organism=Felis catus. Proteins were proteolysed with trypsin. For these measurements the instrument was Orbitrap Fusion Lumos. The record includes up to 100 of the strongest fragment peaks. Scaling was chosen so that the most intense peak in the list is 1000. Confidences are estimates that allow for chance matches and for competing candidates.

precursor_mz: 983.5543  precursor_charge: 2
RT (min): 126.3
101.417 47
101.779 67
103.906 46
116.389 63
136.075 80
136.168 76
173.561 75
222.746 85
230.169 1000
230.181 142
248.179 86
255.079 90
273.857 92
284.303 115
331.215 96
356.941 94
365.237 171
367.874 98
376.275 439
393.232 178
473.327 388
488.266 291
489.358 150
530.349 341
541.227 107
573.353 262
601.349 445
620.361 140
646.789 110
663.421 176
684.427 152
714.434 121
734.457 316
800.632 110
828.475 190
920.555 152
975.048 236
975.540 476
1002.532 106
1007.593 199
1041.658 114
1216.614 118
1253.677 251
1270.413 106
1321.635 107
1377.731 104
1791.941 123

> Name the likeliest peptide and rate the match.
(tmt)-SGNIINMSSVASSLK(tmt), confident, 99%

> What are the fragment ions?
whole tag = 230.169; y1 = 376.275; b3 = 488.266; y2 = 489.358; a4 = 573.353; b4 = 601.349; y4 = 663.421; b5 = 714.434; y5 = 734.457; b6 = 828.475; y7 = 920.555; p-17^2 = 975.048; y8 = 1007.593

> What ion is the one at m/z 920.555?
The ion at m/z 920.555 is y7, corresponding to the last 7 residues (SVASSLK), charge 1+.

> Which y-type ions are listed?
y1, y2, y4, y5, y7 and y8.

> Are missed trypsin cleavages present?
No missed cleavages.

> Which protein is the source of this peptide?
Dehydrogenase/reductase SDR family member 6 (BDH2, A0ABI8A0G2), residues 126 to 140.